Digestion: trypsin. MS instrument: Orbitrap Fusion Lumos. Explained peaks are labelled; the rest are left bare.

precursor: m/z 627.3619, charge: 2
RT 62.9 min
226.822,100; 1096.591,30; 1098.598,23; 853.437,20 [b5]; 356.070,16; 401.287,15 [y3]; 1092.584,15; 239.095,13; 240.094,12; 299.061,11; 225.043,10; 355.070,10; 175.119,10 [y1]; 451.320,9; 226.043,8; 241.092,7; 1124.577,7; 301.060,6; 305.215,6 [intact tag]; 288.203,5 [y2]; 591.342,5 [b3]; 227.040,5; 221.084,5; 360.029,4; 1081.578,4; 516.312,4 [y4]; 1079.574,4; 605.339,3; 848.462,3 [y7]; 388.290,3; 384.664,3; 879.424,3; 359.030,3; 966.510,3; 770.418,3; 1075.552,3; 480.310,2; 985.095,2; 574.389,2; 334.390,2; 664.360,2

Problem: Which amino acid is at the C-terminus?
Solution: R = arginine.

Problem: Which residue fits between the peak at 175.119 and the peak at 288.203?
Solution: The residue matching the gap of 113.084 is leucine or isoleucine (L/I), residue mass 113.084.

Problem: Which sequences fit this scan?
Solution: {"[TMTpro]-TGQFDIIR": "secure, 99%"}